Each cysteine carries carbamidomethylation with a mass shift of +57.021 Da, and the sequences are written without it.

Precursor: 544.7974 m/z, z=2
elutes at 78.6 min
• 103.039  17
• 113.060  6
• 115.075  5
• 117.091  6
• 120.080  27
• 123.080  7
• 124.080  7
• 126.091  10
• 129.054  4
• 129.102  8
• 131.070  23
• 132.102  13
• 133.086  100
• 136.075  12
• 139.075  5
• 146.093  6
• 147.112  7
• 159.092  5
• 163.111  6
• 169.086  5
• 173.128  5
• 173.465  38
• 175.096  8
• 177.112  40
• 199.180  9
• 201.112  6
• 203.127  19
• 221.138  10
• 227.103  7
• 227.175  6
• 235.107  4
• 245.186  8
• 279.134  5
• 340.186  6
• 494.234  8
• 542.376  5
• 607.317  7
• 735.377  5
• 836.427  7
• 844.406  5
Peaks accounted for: 132.102 = y1 +I, 245.186 = y2 +L, 227.175 = b2 +LL, 844.406 = b7, 199.180 = a2, 120.080 = Imm-F
Ranking:
#1 LLDEFPELI - 0.45
#2 none of these - 0.55
Observed mass: 1087.580 Da

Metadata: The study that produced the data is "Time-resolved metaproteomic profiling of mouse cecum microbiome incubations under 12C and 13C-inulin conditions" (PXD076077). enzyme=trypsin. Instrument: Orbitrap Fusion; fragmentation: HCD.